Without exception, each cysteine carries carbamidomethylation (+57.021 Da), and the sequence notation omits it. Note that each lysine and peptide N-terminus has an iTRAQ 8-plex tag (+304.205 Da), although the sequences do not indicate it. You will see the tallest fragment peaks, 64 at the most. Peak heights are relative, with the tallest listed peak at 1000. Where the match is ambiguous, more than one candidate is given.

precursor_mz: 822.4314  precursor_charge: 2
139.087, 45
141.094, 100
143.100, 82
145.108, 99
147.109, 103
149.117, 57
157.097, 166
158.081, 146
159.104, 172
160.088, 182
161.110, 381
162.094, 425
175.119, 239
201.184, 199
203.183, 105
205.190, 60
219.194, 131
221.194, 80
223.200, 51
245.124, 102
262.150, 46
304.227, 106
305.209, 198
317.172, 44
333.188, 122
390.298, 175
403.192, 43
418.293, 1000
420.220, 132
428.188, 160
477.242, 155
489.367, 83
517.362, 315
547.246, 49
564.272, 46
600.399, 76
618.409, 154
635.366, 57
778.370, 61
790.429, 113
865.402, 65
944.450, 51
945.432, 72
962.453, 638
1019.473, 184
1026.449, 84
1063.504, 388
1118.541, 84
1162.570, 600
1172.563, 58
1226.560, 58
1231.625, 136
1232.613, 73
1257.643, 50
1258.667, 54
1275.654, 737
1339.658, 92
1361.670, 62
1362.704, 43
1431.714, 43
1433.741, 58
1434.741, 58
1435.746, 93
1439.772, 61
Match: LVTPSSTSM[Oxidation]SASR
How sure: 99%
Next best: none
Mods: oxidation on M9 | Calculated monoisotopic mass: 1642.8503 Da | Mass error: -1.2 ppm | Explained intensity: 47% | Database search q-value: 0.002 | Protein match: Uncharacterized protein (PHATRDRAFT_50175, B7GD72) | Species: Phaeodactylum tricornutum
Assigned peaks:
* 175.119 = y1+
* 262.150 = y2+
* 333.188 = y3+
* 420.220 = y4+
* 1026.449 = y10+
* 1226.560 = y12+
* 418.293 = b1+
* 517.362 = b2+
* 618.409 = b3+
* 245.124 = y2-NH3+
* 403.192 = y4-NH3+
* 778.370 = y8-CH4SO+
* 865.402 = y9-CH4SO+
* 962.453 = y10-CH4SO+
* 1063.504 = y11-CH4SO+
* 1162.570 = y12-CH4SO+
* 600.399 = b3-H2O+
* 390.298 = a1+
* 489.367 = a2+
* 790.429 = prec-CH4SO++
* 305.209 = intact tag

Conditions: Sample from Phaeodactylum tricornutum. Conditions of this sample: material: cells. Proteolysis: trypsin. Acquired on LTQ Orbitrap Velos.